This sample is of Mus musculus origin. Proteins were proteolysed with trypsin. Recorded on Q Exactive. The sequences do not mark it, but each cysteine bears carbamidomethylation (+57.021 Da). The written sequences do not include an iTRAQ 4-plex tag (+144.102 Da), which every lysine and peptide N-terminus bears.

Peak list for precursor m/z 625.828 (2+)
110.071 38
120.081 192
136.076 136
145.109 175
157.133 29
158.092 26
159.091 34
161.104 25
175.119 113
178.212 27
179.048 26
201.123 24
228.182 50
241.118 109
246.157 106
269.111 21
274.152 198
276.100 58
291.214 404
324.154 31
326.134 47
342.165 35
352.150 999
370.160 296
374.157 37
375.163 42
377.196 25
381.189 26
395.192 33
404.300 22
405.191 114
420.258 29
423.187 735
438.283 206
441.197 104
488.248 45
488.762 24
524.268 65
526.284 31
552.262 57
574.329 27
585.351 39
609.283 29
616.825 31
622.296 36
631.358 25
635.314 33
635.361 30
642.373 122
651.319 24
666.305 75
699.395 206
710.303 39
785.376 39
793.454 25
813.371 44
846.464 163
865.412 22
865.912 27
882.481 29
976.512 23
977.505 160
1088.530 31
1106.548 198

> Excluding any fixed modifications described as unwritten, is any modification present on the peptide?
No modifications to list.

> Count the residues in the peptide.
8 residues.

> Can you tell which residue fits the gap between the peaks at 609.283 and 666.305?
The observed gap, 57.022, agrees with the residue mass of glycine (G), 57.021.

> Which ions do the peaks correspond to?
imm F	120.081
intact tag	145.109
a1	246.157
b1	274.152
y1	291.214
a2	377.196
b2	405.191
y2	438.283
a3	524.268
b3	552.262
y3	585.351
b4	609.283
parent-H2O++	616.825
y4	642.373
b5	666.305
y5	699.395
a6	785.376
b6	813.371
y6	846.464
y7	977.505

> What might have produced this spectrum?
  EMFGGFFK (prob. 99%)